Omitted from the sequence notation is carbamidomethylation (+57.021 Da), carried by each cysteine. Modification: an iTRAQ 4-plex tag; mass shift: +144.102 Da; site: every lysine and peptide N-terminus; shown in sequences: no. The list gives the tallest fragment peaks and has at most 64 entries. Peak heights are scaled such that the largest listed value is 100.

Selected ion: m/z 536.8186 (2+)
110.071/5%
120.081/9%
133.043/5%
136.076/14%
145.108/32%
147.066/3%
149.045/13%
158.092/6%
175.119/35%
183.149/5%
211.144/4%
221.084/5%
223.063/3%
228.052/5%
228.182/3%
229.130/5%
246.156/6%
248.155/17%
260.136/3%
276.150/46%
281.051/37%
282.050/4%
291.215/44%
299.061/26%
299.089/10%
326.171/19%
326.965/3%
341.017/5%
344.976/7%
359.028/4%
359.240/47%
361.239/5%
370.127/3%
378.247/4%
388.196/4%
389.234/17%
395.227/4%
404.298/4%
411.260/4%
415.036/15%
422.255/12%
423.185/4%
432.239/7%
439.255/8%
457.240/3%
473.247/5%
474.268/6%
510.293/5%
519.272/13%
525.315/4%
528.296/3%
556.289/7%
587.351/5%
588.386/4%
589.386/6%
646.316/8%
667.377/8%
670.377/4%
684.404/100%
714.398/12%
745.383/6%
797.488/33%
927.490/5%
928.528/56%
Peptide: MIPLDLAR
Reliability: 0.99
Could also be: none found
Formula: C45[13C]3H85N12[15N]O12S
Mass error: -0.5 ppm
Share of listed intensity explained: 52%
Bond coverage: 7 of 7
Taxon: Mus musculus
Measured neutral mass: 1071.623 Da
What each peak is: 684.404 is y6, 359.240 is y3, 276.150 is b1, 175.119 is y1, 797.488 is y7, 145.108 is cleaved tag, 326.171 is int(PLD), 389.234 is b2, 248.155 is a1, 714.398 is b5, 667.377 is y6-NH3, 439.255 is int(IPLD), 246.156 is y2, 158.092 is y1-NH3, 474.268 is y4, 229.130 is y2-NH3, 510.293 is int(PLDLA), 361.239 is a2, 183.149 is int(IP-CO), 587.351 is y5, 211.144 is int(IP), 457.240 is y4-NH3

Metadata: Biological source: Mus musculus. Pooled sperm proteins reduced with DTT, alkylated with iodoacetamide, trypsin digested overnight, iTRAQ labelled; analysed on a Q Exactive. Conditions of this sample: material: sperm; itraq mix: Cmtm4 knockout and wild type. Digested with trypsin. Measurements were performed with Q Exactive as the instrument.